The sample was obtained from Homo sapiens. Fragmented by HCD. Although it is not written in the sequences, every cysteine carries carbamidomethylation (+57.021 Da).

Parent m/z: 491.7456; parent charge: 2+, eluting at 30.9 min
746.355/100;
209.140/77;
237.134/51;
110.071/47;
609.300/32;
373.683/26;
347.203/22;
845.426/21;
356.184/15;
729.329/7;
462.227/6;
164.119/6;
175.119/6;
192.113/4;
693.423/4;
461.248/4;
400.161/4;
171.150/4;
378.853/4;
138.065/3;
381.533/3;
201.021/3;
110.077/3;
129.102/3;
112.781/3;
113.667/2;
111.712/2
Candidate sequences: {"HVHFDATR": "99%"}
Mods: none; Elemental formula: C43H63N15O12; Precursor mass error: -1.4 ppm; Explained intensity: 90%; Taxon: Homo sapiens; Neutral mass: 981.477 Da; Stretches of unproven order: A6-T7
Peak identities:
746.355/100 "y6";
209.140/77 "a2";
237.134/51 "b2";
110.071/47 "immonium H";
609.300/32 "y5";
373.683/26 "y6²⁺";
347.203/22 "y3";
845.426/21 "y7";
356.184/15 "b3-H2O";
729.329/7 "y6-NH3";
462.227/6 "y4";
164.119/6 "?";
175.119/6 "y1";
192.113/4 "?";
693.423/4 "?";
461.248/4 "?";
400.161/4 "HFD internal";
171.150/4 "?";
378.853/4 "?";
138.065/3 "?";
381.533/3 "?";
201.021/3 "?";
110.077/3 "?";
129.102/3 "?";
112.781/3 "?";
113.667/2 "?";
111.712/2 "?"